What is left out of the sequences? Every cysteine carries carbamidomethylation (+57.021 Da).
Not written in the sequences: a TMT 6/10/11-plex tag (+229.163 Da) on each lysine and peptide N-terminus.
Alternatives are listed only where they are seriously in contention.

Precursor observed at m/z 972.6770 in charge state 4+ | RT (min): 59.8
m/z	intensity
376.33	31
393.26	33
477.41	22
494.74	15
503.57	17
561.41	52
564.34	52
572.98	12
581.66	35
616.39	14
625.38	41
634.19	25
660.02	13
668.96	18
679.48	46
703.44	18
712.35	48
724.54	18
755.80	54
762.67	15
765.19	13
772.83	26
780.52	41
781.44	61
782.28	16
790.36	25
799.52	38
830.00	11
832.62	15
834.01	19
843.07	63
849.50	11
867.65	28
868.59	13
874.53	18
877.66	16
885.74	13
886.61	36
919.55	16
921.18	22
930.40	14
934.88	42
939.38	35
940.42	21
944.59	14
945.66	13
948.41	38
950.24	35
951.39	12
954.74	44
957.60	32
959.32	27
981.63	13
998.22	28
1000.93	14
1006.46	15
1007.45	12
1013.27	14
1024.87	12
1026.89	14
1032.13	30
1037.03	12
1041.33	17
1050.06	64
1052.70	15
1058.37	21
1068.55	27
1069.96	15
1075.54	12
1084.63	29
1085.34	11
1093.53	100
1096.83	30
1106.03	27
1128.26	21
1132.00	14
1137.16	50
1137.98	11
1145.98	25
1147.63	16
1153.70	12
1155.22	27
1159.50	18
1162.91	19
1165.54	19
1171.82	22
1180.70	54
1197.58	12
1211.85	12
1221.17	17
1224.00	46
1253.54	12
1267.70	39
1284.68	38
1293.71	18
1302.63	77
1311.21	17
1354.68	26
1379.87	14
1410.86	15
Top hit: YPAPSSSSSSSSSSSSSS(+79.97)PSSVNYSESNSTDSTK (very weak) / YPAPSSSSSSSSS(+79.97)SSSSSPSSVNYSESNSTDSTK (very weak) / YPAPSSSSSSSSSSSSSSPS(+79.97)SVNYSESNSTDSTK (very weak) / YPAPSSSSSSSS(+79.97)SSSSSSPSSVNYSESNSTDSTK (very weak)
Too few site-determining ions to place the modification firmly.
Interpreted peaks under the best match: 376.33 is y1, 393.26 is b1, 477.41 is y2, 561.41 is b3, 564.34 is y3, 679.48 is y4, 724.54 is y11^2+, 780.52 is y5, 781.44 is y12^2+, 849.50 is y6-H2O, 867.65 is y6, 868.59 is y6 isotope, 874.53 is y14^2+, 886.61 is b17-H2O^2+, 919.55 is b7, 948.41 is parent-H3PO4^4+, 981.63 is y7, 1050.06 is y17^2+, 1068.55 is y8, 1093.53 is y18^2+ or b9, 1137.16 is y19^2+, 1155.22 is b22-H2O^2+, 1180.70 is y20^2+ or b10, 1197.58 is y9, 1221.17 is b23^2+, 1224.00 is y21^2+, 1267.70 is b11 or y22^2+, 1284.68 is y10, 1302.63 is b24^2+, 1311.21 is y23^2+, 1354.68 is b12 or y24^2+, 1410.86 is b26^2+

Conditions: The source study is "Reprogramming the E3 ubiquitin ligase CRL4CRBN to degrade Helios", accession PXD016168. Sample: Homo sapiens. Experimental condition: run type: fraction series; strain: Jurkat; material: cells; health: T-cell acute lymphoblastic leukemia cell line; time: 4 hours; tmt channels: vehicle (DMSO) x3, ALV1 1 µM, ALV2 1 µM; fraction: 20. Digestion of the proteins employed trypsin. Fragment spectra were generated by CID and measured on Orbitrap Fusion Lumos. Fragment m/z values are accurate only to about 0.5.